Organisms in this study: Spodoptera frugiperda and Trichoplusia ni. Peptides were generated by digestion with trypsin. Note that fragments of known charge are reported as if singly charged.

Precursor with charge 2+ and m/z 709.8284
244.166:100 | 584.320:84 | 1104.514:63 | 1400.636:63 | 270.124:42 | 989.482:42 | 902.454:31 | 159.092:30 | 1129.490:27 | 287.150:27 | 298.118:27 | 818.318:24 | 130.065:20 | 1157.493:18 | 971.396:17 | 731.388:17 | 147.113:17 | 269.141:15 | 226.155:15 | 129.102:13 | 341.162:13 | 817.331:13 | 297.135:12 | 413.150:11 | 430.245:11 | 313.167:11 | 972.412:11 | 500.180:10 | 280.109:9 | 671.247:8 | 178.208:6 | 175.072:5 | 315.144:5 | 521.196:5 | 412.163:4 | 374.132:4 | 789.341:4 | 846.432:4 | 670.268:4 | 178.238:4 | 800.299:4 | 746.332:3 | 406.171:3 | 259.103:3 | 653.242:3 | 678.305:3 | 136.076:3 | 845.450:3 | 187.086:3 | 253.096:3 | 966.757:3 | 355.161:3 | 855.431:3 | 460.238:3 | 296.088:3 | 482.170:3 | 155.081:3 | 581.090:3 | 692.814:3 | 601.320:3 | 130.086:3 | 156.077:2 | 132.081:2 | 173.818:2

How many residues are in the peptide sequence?
It has 12 residues.

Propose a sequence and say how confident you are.
QWDSGNFPGWPK
Match probability: 0.99

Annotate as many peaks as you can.
  129.102 y1-H2O
  130.086 y1-NH3
  147.113 y1
  155.081 internal PG
  159.092 W immonium
  226.155 y2-H2O
  244.166 y2
  259.103 internal SGN
  287.150 a2
  297.135 b2-H2O
  298.118 b2-NH3
  315.144 b2
  341.162 internal PGW
  374.132 internal DSGN
  406.171 internal SGNF
  412.163 b3-H2O
  413.150 b3-NH3
  430.245 y3
  500.180 b4-NH3
  584.320 y5
  671.247 b6-NH3
  731.388 y6
  817.331 b7-H2O
  818.318 b7-NH3
  902.454 y8
  971.396 b9-H2O
  989.482 y9
  1104.514 y10

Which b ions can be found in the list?
b2.

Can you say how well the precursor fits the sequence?
The theoretical value, m/z 709.8280, yields a relative error of +0.5 ppm.

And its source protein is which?
Splicing factor 3A subunit 3 (LOC113496758, A0A7E5VUE3, Trichoplusia ni), residues 220 to 231.

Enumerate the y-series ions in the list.
y1, y2, y3, y5, y6, y8, y9 and y10.